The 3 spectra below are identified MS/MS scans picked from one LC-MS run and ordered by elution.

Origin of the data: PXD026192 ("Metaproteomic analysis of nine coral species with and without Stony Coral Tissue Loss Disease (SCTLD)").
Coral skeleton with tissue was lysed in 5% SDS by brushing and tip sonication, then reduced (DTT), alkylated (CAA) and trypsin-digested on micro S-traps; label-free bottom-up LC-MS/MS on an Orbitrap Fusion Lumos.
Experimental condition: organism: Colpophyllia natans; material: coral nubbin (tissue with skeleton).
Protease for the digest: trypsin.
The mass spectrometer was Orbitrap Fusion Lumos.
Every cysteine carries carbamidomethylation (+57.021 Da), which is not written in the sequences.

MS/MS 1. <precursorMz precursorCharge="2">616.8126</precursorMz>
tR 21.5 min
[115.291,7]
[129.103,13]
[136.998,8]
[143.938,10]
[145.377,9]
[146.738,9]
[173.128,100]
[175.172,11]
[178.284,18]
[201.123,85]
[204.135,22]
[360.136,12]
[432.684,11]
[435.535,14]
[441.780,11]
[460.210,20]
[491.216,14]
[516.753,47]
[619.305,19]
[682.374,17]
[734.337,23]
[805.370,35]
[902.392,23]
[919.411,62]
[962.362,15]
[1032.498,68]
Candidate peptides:
- TVINADKDGDGK	98%
Modifications: none; Precursor error: +5.0 ppm; Bonds covered: 6 of 11; Neutral mass: 1231.611 Da
Labelled peaks:
  173.13 a2
  201.12 b2
  1032.50 y10
  919.41 y9
  516.75 y10++
  805.37 y8
  734.34 y7
  902.39 y9-NH3
  204.14 y2
  460.21 y9++
  619.31 y6
  129.10 y1-H2O

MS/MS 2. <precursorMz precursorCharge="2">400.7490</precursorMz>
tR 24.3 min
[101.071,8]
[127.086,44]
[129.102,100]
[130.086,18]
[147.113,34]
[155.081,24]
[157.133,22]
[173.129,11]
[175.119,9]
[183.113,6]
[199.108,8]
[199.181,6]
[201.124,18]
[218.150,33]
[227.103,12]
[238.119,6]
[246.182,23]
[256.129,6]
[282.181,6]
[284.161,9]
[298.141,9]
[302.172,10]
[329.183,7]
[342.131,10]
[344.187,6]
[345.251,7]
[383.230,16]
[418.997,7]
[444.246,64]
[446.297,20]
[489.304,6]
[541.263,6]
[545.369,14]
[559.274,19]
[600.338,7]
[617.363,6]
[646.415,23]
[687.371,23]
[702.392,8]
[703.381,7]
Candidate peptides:
- GPTVTVVK	95%
Modifications: none; Precursor error: +3.9 ppm; Bonds covered: 6 of 7; Neutral mass: 799.483 Da
Labelled peaks:
  129.10 y1-H2O
  127.09 a2
  147.11 y1
  155.08 b2
  646.42 y6
  246.18 y2
  446.30 y4
  130.09 y1-NH3
  545.37 y5
  302.17 internal TVT
  284.16 internal TVT-H2O
  345.25 y3
  256.13 b3
  238.12 b3-H2O

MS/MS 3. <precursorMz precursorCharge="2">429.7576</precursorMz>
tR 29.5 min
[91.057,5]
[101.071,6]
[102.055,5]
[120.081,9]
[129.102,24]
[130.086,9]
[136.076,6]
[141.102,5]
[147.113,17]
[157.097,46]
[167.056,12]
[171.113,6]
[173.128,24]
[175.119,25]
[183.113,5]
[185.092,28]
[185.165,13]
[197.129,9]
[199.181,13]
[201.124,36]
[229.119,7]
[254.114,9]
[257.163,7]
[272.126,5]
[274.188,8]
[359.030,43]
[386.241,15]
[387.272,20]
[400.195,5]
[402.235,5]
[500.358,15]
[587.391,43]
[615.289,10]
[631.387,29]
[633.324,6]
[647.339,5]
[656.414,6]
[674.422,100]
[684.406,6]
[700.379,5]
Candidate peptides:
- SPSSIVIR	95%
Modifications: none; Precursor error: +4.2 ppm; Bonds covered: 6 of 7; Neutral mass: 857.501 Da
Labelled peaks:
  674.42 y6
  157.10 a2
  587.39 y5
  201.12 internal SI
  185.09 b2
  175.12 y1
  173.13 internal SI-CO
  387.27 y3
  500.36 y4
  386.24 y7++
  254.11 b3-H2O
  656.41 y6-H2O
  183.11 internal SI-H2O
  272.13 b3